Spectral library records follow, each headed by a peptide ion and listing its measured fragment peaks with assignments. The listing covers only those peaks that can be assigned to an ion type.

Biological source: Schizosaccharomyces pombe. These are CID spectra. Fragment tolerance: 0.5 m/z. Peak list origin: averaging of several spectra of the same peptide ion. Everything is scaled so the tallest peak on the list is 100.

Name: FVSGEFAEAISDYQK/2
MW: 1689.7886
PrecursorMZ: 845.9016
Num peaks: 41
438.30 13 y3+
520.30 6 b5+
553.30 32 y4+
622.30 6 y5-H2O+
640.30 100 y5+
641.30 13 y5+ iso1
649.40 6 b6-H2O+
667.40 7 b6+
713.90 8 y13-H2O++
720.30 7 b7-H2O+
723.00 12 y13++
738.40 10 b7+
753.40 34 y6+
754.50 8 y6+ iso1
824.40 44 y7+
825.40 12 y7+ iso1
836.90 15 prec-H2O++
867.40 9 b8+
920.40 6 b9-H2O+
935.40 6 y8-H2O+
938.40 19 b9+
939.40 6 b9+ iso1
953.50 32 y8+
954.40 8 y8+ iso1
1024.50 31 y9+
1025.50 10 y9+ iso1
1033.50 12 b10-H2O+
1034.60 5 b10-H2O+ iso1
1051.40 56 b10+
1052.40 17 b10+ iso1
1120.40 8 b11-H2O+
1138.40 20 b11+
1139.40 7 b11+ iso1
1171.50 32 y10+
1172.60 10 y10+ iso1
1253.50 9 b12+
1357.60 8 y12+
1444.60 21 y13+
1445.60 8 y13+ iso1
1544.60 13 b14+
1545.50 7 b14+ iso1
Posterior probability: 99%

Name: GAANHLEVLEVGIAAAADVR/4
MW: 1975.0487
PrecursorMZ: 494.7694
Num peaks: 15
175.10 13 y1+
274.10 29 y2+
389.30 55 y3+
390.30 17 y3+ iso1
460.30 100 y4+
531.30 75 y5+
532.30 36 y5+ iso1
596.10 29 b12++
602.30 53 y6+
603.20 13 y6+ iso1
652.50 68 b13++
673.60 35 y7+
687.90 81 b14++
693.30 14 b7+
723.60 73 b15++
Posterior probability: 99%